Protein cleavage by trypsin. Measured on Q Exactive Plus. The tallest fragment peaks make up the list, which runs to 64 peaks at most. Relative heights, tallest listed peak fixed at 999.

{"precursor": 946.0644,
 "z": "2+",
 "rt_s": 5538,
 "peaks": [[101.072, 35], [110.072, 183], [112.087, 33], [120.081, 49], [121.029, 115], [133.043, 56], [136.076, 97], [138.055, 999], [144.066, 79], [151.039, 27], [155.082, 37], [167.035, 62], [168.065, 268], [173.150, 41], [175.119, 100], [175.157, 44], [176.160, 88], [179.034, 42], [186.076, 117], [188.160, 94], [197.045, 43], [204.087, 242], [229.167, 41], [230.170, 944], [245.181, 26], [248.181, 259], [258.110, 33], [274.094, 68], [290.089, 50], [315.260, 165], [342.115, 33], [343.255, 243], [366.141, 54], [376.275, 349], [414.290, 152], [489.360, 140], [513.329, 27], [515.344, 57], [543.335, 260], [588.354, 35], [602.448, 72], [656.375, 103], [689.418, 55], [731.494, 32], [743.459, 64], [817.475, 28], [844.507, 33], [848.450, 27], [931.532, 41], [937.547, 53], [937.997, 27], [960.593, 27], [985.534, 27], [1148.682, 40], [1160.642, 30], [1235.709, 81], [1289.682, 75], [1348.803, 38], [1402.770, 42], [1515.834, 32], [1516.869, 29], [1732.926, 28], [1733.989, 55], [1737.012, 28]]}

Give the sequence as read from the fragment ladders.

For precursor m/z 946.0644 and charge 2+: neutral mass 1890.114 Da.

y-ion series, C-terminus onward, starting at 19.018 (water plus a proton):
y1 376.275: +357.257 = K(+229.16)
y2 489.360: +113.085 = L/I
y3 602.448: +113.088 = L/I
y4 731.494: +129.046 = E
y6 960.593: +229.099 = perhaps Q + T (order unknown)
y8 1148.682: +188.089 = perhaps S + T (order unknown)
y9 1235.709: +87.027 = S
y10 1348.803: +113.094 = L/I
From the last y ion to the whole peptide (MH+): 542.32 = residues not identified by this step

The b-ion series, read from the N-terminus, with a start of 1.007 (one proton):
b1 343.255: +342.248 = L/I with the terminal +229.16
b2 414.290: +71.035 = A
b3 543.335: +129.045 = E
b5 743.459: +200.124 = perhaps L/I + S, or T + V (order unknown)
b6 844.507: +101.048 = T
b7 931.532: +87.025 = S
b9 1160.642: +229.110 = perhaps Q + T (order unknown)
b10 1289.682: +129.040 = E
b11 1402.770: +113.088 = L/I
Step from the final b ion to the whole peptide (MH+ - H2O): 470.34 = perhaps K(+229.16) + L/I (order unknown)

Sequence with mass gaps: [TMT6plex]-LAELSTS(229.110 Da)ELLK[TMT6plex]. L stands for leucine or isoleucine, which have the same mass.

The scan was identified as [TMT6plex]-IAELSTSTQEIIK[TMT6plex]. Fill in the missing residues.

Gap 229.110 -> TQ (229.106)
Total: 1890.108 Da calculated, 1890.114 Da from the precursor.

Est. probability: 99%
Fragment annotation: 376.275 [y1]; 489.360 [y2]; 602.448 [y3]; 731.494 [y4]; 960.593 [y6]; 1148.682 [y8]; 1235.709 [y9]; 1348.803 [y10]; 343.255 [b1]; 414.290 [b2]; 543.335 [b3]; 743.459 [b5]; 844.507 [b6]; 931.532 [b7]; 1160.642 [b9]; 1289.682 [b10]; 1402.770 [b11]; 1515.834 [b12]; 315.260 [a1]; 515.344 [a3]; 937.547 [precursor-NH3(2+)]; 101.072 [immonium Q]; 230.170 [cleaved tag]